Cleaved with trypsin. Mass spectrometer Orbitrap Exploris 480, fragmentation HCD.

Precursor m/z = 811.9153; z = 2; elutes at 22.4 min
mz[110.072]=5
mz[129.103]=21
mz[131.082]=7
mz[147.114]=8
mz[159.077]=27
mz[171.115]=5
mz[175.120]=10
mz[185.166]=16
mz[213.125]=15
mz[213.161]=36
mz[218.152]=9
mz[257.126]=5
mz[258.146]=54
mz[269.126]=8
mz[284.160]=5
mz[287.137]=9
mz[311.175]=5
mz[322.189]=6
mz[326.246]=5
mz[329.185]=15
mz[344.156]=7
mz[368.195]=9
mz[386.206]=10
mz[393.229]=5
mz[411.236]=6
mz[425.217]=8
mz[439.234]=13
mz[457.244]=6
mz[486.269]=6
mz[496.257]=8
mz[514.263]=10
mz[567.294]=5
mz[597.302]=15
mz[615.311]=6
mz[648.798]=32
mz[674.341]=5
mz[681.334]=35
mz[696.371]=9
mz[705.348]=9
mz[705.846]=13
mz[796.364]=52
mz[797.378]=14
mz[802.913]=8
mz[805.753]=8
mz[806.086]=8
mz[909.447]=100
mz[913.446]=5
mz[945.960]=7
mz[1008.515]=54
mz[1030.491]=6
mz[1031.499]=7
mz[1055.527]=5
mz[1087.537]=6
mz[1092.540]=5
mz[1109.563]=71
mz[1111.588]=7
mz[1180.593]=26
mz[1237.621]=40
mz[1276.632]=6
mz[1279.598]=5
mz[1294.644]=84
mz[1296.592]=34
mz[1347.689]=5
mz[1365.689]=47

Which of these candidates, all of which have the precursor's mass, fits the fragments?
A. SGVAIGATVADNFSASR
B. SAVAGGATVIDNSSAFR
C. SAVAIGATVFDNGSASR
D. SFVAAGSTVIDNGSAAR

B = SAVAGGATVIDNSSAFR.

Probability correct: 99%
Labelled peaks: 909.447 [y(8)], 1294.644 [y(13)], 1109.563 [y(10)], 258.146 [b(3)], 1008.515 [y(9)], 796.364 [y(7)], 1365.689 [y(14)], 1237.621 [y(12)], 213.161 [internal-VI], 681.334 [y(6)], 159.077 [b(2)], 1180.593 [y(11)], 185.166 [internal-VI-CO], 597.302 [b(8)-H2O], 329.185 [b(4)], 514.263 [b(7)], 175.120 [y(1)], 386.206 [b(5)], 287.137 [internal-GGAT], 368.195 [b(5)-H2O], 696.371 [b(9)-H2O], 802.913 [precursor-H2O++], 496.257 [b(7)-H2O], 425.217 [b(6)-H2O], 131.082 [a(2)], 486.269 [a(7)], 322.189 [y(2)], 1276.632 [y(13)-H2O], 615.311 [b(8)], 257.126 [internal-AGGA], 567.294 [y(5)], 311.175 [b(4)-H2O], 674.341 [y(14)-H2O++], 1092.540 [y(10)-NH3], 171.115 [internal-AV], 393.229 [y(3)]